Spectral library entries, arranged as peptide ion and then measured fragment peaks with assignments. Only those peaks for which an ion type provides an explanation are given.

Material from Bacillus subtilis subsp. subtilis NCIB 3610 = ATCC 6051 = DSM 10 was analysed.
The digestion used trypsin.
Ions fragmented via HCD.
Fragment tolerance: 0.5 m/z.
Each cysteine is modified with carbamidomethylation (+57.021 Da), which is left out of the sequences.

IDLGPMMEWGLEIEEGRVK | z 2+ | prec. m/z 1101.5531
[
201.1   49 a2
211.1   86 b2-H2O
229.1   62 b2
342.2   53 b3
399.2   100 b4
459.2   52 y4
588.2   58 y5
717.3   48 y6
813.5   51 y7-NH3
902.6   63 y15++
931.0   67 y16++
959.3   57 y8
987.6   45 y17++
1045.0   51 y18++
1092.6   49 parent-H2O++
1129.6   90 y10
]
Confidence in the match: 99%

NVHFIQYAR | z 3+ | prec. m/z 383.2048
[
228.1   13 y2-H2O
246.2   46 y2
323.2   32 a3
333.2   11 b3-H2O
351.2   34 b3
370.1   10 b6++
409.2   100 y3
410.2   20 y3 isotope
467.9   10 y7++
498.2   30 b4
499.3   12 b4 isotope
537.1   36 y4
538.2   9 y4 isotope
650.3   14 y5
]
Confidence in the match: 99%

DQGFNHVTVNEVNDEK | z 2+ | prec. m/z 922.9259
[
244.1   67 b2
276.2   87 y2
284.2   32 b3-NH3
301.0   25 b3
391.1   52 y3
420.2   29 a4
505.1   76 y4
534.3   35 a5
604.1   36 y5
642.4   40 y11++
671.2   47 a6 or b12++
699.5   100 b6 or y12++
798.4   60 b7
801.4   25 y14++
847.2   63 y7
914.2   91 parent-H2O++
998.5   56 b9
1047.3   40 y9
1146.7   78 y10
]
Confidence in the match: 99%

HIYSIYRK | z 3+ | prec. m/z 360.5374
[
223.1   75 a2
251.1   71 b2 or b4++
286.1   14 y2-NH3
396.1   47 b3-H2O
397.3   14 b3-H2O isotope
414.1   26 b3
415.1   8 b3 isotope
466.2   100 y3
501.2   31 b4
502.1   9 b4 isotope
]
Confidence in the match: 99%

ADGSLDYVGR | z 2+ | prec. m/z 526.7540
[
215.2   7 y2-NH3
232.1   25 y2
244.1   12 b3
313.1   16 b4-H2O or y3-H2O
331.2   29 y3 or b4
416.2   4 a5
494.2   65 y4
495.2   12 y4 isotope
517.9   9 parent-H2O++
609.2   100 y5
610.3   18 y5 isotope
722.4   56 y6
723.4   13 y6 isotope
809.4   19 y7
810.4   4 y7 isotope
848.3   4 y8-H2O
866.4   55 y8
867.4   16 y8 isotope
981.4   9 y9
982.4   5 y9 isotope
]
Confidence in the match: 99%